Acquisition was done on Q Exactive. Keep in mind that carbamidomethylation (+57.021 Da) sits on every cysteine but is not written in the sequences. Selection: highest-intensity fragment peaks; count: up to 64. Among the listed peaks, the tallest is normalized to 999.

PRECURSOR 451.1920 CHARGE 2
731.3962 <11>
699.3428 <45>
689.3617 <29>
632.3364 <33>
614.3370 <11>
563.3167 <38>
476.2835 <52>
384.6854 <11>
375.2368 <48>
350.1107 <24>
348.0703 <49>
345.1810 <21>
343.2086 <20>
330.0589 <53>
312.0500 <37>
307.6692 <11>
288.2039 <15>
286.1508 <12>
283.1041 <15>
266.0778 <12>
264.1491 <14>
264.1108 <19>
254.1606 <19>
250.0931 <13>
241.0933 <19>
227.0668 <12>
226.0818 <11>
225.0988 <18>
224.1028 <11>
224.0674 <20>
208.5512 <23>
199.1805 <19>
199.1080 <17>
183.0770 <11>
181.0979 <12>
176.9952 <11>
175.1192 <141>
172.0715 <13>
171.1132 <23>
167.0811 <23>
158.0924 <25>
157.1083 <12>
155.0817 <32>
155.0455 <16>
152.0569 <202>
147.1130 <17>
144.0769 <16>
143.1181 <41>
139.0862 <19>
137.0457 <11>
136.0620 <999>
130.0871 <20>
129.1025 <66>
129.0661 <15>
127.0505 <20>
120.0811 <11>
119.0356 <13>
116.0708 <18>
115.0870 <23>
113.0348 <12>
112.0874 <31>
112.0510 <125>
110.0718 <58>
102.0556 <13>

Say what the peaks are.
m/z 175.1192: y1
m/z 288.2039: y2
m/z 375.2368: y3
m/z 476.2835: y4
m/z 563.3167: y5
m/z 172.0715: b2
m/z 157.1083: y1-18
m/z 158.0924: y1-17
m/z 632.3364: y6-98
m/z 689.3617: y7-98
m/z 345.1810: y7-98^2
m/z 155.0455: b2-17
m/z 241.0933: b3-98
m/z 144.0769: a2
m/z 112.0874: immonium R-17

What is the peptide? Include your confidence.
NGS(ph)STSIR
Confidence in the match: strong
Other candidates: none

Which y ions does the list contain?
y1, y2, y3, y4 and y5.

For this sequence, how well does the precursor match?
With a calculated m/z of 451.1924, the error comes to -0.9 ppm.

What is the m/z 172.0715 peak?
The identity of the m/z 172.0715 peak is b2: the first 2 residues (NG), charge 1+.

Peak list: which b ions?
b2.